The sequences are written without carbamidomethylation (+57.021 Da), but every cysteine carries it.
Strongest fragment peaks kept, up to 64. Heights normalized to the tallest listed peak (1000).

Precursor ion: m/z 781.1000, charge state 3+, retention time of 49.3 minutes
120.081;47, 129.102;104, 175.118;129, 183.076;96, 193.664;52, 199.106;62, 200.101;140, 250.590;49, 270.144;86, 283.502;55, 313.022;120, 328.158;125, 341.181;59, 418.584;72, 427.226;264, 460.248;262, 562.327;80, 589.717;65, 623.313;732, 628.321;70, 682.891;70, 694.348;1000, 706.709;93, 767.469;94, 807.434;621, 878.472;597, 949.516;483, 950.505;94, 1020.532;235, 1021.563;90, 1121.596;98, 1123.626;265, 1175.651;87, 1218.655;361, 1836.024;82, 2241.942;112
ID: GLN(deam)VLRIINEPTAAAIAYGLDR 90%; else GLNVLRIIN(deam)EPTAAAIAYGLDR 10%
The doubt is over which residue is modified.
Modified residues: deamidation on N3
Chemical formula: C104H173N29O32
Theoretical neutral mass: 2340.2801 Da
Precursor mass error: -0.8 ppm
Backbone bonds with an ion: 11 of 21
Peak labels (first sequence):
- 175.12: y1
- 460.25: y4
- 623.31: y5
- 694.35: y6
- 807.43: y7
- 878.47: y8
- 949.52: y9
- 1020.53: y10
- 1121.60: y11
- 1218.66: y12
- 767.47: b7
- 1123.63: b10
- 562.33: b10 2+
- 199.11: int(PT)
- 270.14: int(PTA)
- 341.18: int(PTAA)

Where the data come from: The sample derives from Homo sapiens. The spectra were recorded with HCD fragmentation.